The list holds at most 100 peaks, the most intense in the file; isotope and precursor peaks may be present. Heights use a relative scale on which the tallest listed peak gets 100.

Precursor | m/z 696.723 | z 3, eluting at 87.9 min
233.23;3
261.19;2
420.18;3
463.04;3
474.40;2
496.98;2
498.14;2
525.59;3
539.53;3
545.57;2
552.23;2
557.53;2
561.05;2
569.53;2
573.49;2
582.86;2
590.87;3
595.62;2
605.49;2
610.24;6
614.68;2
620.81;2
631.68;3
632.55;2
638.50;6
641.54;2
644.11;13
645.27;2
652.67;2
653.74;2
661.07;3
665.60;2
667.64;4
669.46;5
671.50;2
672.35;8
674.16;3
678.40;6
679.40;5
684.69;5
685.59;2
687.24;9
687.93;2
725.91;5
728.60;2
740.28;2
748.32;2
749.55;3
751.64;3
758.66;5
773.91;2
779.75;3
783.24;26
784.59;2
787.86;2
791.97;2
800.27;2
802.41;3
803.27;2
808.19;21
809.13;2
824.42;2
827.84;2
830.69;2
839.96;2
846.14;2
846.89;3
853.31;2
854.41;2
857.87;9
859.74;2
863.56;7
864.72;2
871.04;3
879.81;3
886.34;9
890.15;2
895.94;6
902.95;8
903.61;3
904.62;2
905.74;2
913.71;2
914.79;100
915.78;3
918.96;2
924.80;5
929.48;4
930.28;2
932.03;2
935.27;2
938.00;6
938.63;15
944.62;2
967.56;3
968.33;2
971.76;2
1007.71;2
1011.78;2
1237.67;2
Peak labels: [(590.87, "y11++"), (638.50, "y6+"), (665.60, "b7+"), (669.46, "b13++"), (725.91, "b14++"), (902.95, "y17++"), (938.63, "y18++"), (967.56, "b19++"), (1007.71, "b10+")]
Match: VIASTGK(+8.01)QDVSDQLLELGAK(+8.01)
Estimated confidence: 0.90
Not ruled out: nothing close
Modifications: a heavy SILAC label on K7 and a heavy SILAC label on K20 | Elemental formula: C77[13C]12H154N20[15N]4O32 | Calculated mass: 2087.1445 Da | Matched intensity: 10% | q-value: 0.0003 | Taxon: Staphylococcus aureus

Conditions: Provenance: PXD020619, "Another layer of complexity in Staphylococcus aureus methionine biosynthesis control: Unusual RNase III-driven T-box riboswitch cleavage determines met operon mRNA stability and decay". Species: Staphylococcus aureus subsp. aureus str. Newman. The enzyme used for digestion was trypsin. Precursor fragmentation: CID. Fragment m/z values are accurate only to about 0.5.